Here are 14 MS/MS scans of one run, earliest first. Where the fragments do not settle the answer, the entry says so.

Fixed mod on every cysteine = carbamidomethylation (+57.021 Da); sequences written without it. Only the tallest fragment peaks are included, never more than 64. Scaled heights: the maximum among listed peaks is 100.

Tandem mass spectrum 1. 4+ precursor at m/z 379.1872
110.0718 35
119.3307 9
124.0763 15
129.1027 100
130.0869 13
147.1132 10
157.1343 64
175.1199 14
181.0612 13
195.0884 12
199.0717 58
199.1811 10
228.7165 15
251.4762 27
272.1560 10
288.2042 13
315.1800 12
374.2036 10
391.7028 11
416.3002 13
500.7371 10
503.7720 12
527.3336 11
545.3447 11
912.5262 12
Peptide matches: no confident match
Precursor neutral mass: 1512.720 Da

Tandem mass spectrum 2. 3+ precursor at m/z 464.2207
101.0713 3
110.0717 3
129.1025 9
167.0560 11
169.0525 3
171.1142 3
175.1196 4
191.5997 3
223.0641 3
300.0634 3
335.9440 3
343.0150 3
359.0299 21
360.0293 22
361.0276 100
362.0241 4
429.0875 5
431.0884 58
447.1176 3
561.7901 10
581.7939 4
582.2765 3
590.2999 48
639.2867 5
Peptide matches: no confident match
Precursor neutral mass: 1389.640 Da

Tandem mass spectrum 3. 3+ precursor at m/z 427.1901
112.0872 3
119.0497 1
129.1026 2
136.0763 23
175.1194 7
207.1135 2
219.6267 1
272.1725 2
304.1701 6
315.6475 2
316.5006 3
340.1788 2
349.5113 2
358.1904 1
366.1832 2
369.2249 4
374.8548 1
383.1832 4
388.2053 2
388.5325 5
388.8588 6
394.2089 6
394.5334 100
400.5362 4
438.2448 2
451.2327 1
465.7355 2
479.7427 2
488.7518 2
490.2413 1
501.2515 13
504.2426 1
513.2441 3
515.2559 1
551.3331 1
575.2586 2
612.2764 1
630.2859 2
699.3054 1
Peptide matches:
1) YAS[Phospho]RDRFER (0.30)
Precursor neutral mass: 1278.548 Da
Fragment matches:
112.0872 3 imm(R-NH3)
119.0497 1 unassigned
129.1026 2 unassigned
136.0763 23 imm(Y)
175.1194 7 y1
207.1135 2 a2
219.6267 1 unassigned
272.1725 2 unassigned
304.1701 6 y4(2+)
315.6475 2 unassigned
316.5006 3 unassigned
340.1788 2 unassigned
349.5113 2 unassigned
358.1904 1 unassigned
366.1832 2 b6-H3PO4(2+)
369.2249 4 unassigned
374.8548 1 unassigned
383.1832 4 unassigned
388.2053 2 unassigned
388.5325 5 unassigned
388.8588 6 unassigned
394.2089 6 unassigned
394.5334 100 precursor-H3PO4(3+)
400.5362 4 unassigned
438.2448 2 unassigned
451.2327 1 y3
465.7355 2 unassigned
479.7427 2 unassigned
488.7518 2 unassigned
490.2413 1 unassigned
501.2515 13 unassigned
504.2426 1 b8-H3PO4(2+)
513.2441 3 unassigned
515.2559 1 unassigned
551.3331 1 unassigned
575.2586 2 b5-H3PO4
612.2764 1 unassigned
630.2859 2 unassigned
699.3054 1 unassigned

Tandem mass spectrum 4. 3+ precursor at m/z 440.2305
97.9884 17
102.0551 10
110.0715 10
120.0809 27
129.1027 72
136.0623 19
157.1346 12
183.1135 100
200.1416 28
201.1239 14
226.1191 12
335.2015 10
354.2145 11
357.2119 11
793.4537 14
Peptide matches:
1) KAILGGECVDTR (0.45)
Precursor neutral mass: 1317.670 Da
Fragment matches:
97.9884 17 unassigned
102.0551 10 imm(E)
110.0715 10 unassigned
120.0809 27 unassigned
129.1027 72 unassigned
136.0623 19 unassigned
157.1346 12 unassigned
183.1135 100 b2-NH3
200.1416 28 b2
201.1239 14 unassigned
226.1191 12 unassigned
335.2015 10 b7(2+)
354.2145 11 unassigned
357.2119 11 unassigned
793.4537 14 unassigned

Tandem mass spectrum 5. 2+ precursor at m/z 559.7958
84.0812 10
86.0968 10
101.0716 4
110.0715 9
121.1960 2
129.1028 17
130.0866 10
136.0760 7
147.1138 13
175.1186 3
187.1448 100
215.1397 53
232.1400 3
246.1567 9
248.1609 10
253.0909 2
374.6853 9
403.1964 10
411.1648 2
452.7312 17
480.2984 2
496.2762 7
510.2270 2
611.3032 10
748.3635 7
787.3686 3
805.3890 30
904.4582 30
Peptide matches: no reliable match
Precursor neutral mass: 1117.577 Da

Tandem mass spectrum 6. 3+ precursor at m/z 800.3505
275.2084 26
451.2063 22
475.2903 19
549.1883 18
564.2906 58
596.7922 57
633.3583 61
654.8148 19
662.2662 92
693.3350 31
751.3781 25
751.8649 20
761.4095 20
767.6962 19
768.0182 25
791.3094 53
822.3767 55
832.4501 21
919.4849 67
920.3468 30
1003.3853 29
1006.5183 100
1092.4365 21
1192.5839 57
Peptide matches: unidentified
Precursor neutral mass: 2398.030 Da

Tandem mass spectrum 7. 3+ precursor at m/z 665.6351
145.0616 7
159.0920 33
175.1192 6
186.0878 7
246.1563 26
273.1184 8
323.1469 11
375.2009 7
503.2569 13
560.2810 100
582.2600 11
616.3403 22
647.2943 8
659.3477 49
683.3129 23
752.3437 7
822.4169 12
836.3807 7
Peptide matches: unknown
Precursor neutral mass: 1993.883 Da

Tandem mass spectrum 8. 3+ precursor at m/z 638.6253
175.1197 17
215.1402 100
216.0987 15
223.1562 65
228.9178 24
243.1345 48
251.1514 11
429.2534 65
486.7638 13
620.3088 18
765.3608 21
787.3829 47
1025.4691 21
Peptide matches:
1) LESQTTS[Phospho]DDGLAGLRDR (0.25)
2) LES[Phospho]QTTSDDGLAGLRDR (0.20)
3) LESQT[Phospho]TSDDGLAGLRDR (0.20)
4) LESQTT[Phospho]SDDGLAGLRDR (0.20)
The peaks do not settle the modification site.
Protein match: Dystrobrevin-1 (dyb-1, Q9Y048)
Precursor neutral mass: 1912.854 Da
Fragment matches for the leading candidate:
175.1197 17 y1
215.1402 100 a2
216.0987 15 int(SQ)
223.1562 65 unassigned
228.9178 24 unassigned
243.1345 48 b2
251.1514 11 unassigned
429.2534 65 y8(2+)
486.7638 13 y9(2+)
620.3088 18 unassigned
765.3608 21 unassigned
787.3829 47 y15-H3PO4(2+)
1025.4691 21 unassigned

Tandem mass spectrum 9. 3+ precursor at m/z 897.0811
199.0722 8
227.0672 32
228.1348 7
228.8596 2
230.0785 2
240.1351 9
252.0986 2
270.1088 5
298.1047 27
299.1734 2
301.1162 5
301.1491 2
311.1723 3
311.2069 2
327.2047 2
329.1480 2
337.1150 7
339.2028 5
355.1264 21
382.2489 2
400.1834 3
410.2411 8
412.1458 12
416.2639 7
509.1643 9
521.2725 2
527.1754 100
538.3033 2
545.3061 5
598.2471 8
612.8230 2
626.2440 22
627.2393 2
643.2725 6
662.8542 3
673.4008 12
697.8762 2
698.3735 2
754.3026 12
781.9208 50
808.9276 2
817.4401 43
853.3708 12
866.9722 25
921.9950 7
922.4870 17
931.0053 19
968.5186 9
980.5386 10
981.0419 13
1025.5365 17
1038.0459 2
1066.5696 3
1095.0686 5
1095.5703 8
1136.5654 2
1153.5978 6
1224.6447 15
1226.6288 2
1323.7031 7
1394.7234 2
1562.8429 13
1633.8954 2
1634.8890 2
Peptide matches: none found
Precursor neutral mass: 2688.221 Da

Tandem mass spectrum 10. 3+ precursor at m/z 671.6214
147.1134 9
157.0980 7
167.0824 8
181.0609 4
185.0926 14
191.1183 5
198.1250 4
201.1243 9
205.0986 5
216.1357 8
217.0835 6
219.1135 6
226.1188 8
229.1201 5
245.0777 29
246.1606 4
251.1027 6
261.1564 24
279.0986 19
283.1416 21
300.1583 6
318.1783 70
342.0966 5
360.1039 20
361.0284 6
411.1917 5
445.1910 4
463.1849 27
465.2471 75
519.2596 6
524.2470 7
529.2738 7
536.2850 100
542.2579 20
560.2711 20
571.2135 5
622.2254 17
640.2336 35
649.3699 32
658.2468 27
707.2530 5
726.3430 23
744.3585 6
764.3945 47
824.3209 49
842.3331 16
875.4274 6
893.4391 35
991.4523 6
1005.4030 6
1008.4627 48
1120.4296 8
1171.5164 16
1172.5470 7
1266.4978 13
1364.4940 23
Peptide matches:
1) KSS[Phospho]TSSPSYDEDIAFGNK (0.45)
2) KSST[Phospho]SSPSYDEDIAFGNK (0.20)
3) KS[Phospho]STSSPSYDEDIAFGNK (0.20)
4) KSSTSS[Phospho]PSYDEDIAFGNK (0.10)
The peaks do not settle the modification site.
Protein match: Oxidation resistance protein 1 (lmd-3, H2L003)
Precursor neutral mass: 2011.842 Da
Fragment matches for the leading candidate:
147.1134 9 y1
157.0980 7 int(SP-CO)
167.0824 8 int(SP-H2O)
181.0609 4 unassigned
185.0926 14 int(SP)
191.1183 5 int(AF-CO)
198.1250 4 b2-H2O
201.1243 9 int(DI-CO)
205.0986 5 int(FG)
216.1357 8 b2
217.0835 6 int(DE-CO)
219.1135 6 int(AF)
226.1188 8 unassigned
229.1201 5 int(DI)
245.0777 29 int(DE)
246.1606 4 unassigned
251.1027 6 int(SY)
261.1564 24 y2
279.0986 19 int(YD)
283.1416 21 unassigned
300.1583 6 int(DIA)
318.1783 70 y3
342.0966 5 int(DED-H2O)
360.1039 20 int(DED)
361.0284 6 unassigned
411.1917 5 unassigned
445.1910 4 unassigned
463.1849 27 int(PSYD)
465.2471 75 y4
519.2596 6 y5-NH3
524.2470 7 unassigned
529.2738 7 unassigned
536.2850 100 y5
542.2579 20 unassigned
560.2711 20 b6-H3PO4
571.2135 5 b5
622.2254 17 unassigned
640.2336 35 b6-H2O
649.3699 32 y6
658.2468 27 b6
707.2530 5 int(PSYDED)
726.3430 23 unassigned
744.3585 6 b8-H3PO4
764.3945 47 y7
824.3209 49 b8-H2O
842.3331 16 b8
875.4274 6 y8-H2O
893.4391 35 y8
991.4523 6 unassigned
1005.4030 6 b9
1008.4627 48 y9
1120.4296 8 b10
1171.5164 16 unassigned
1172.5470 7 unassigned
1266.4978 13 unassigned
1364.4940 23 b12

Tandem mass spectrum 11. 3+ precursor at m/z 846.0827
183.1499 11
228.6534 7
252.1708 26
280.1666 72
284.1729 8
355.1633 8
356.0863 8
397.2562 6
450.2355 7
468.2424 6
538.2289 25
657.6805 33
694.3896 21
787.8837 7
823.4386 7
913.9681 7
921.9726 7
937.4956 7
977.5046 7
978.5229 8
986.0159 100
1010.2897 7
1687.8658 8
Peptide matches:
1) TSS[Phospho]PLPPTSVTTVEHVEPAEIHK (0.65)
2) TS[Phospho]SPLPPTSVTTVEHVEPAEIHK (0.10)
3) T[Phospho]SSPLPPTSVTTVEHVEPAEIHK (0.10)
The peaks do not settle the modification site.
Protein match: AO13 ankyrin (unc-44, Q17343)
Precursor neutral mass: 2535.226 Da
Fragment matches for the leading candidate:
183.1499 11 unassigned
228.6534 7 unassigned
252.1708 26 unassigned
280.1666 72 unassigned
284.1729 8 y2
355.1633 8 b4-H3PO4
356.0863 8 b3
397.2562 6 y3
450.2355 7 unassigned
468.2424 6 b5-H3PO4
538.2289 25 unassigned
657.6805 33 unassigned
694.3896 21 y6
787.8837 7 unassigned
823.4386 7 y7
913.9681 7 unassigned
921.9726 7 unassigned
937.4956 7 y17(2+)
977.5046 7 y18-NH3(2+)
978.5229 8 unassigned
986.0159 100 y18(2+)
1010.2897 7 unassigned
1687.8658 8 unassigned

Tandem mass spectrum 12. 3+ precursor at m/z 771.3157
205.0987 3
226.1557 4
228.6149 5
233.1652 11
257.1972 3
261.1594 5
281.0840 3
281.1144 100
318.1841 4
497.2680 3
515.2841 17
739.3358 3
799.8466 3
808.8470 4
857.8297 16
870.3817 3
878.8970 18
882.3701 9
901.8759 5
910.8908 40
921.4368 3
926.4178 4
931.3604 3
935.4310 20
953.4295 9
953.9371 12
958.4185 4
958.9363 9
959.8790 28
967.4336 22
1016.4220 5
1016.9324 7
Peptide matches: no confident match
Precursor neutral mass: 2310.925 Da

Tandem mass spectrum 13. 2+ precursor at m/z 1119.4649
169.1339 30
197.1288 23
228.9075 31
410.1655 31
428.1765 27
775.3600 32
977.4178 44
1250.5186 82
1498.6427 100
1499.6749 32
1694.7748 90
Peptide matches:
1) SSTST[Phospho]PVTFCISDDDLQER (0.25)
2) S[Phospho]STSTPVTFCISDDDLQER (0.20)
3) SS[Phospho]TSTPVTFCISDDDLQER (0.20)
4) SST[Phospho]STPVTFCISDDDLQER (0.10)
The peaks do not settle the modification site.
Precursor neutral mass: 2236.915 Da
Fragment matches for the leading candidate:
169.1339 30 int(PV-CO)
197.1288 23 int(PV)
228.9075 31 unassigned
410.1655 31 unassigned
428.1765 27 unassigned
775.3600 32 y6
977.4178 44 y8
1250.5186 82 y10
1498.6427 100 y12
1499.6749 32 unassigned
1694.7748 90 y14

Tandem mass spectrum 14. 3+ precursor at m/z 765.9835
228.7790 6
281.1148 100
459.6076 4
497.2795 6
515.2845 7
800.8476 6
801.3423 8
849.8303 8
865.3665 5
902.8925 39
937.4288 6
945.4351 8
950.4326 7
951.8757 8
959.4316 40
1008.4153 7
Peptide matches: no confident match
Precursor neutral mass: 2294.929 Da

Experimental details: In terms of species, the sample is from Caenorhabditis elegans. Sample conditions: material: whole animals, neuronal proteins labelled by TurboID; genotype: pan-neuronal pkc-1(A160E) gain of function; pan-neuronal TurboID; time: young adult; extract: streptavidin-enriched proteins, phosphopeptides. Protease used: trypsin. Precursors were fragmented using HCD; instrument: Q Exactive HF.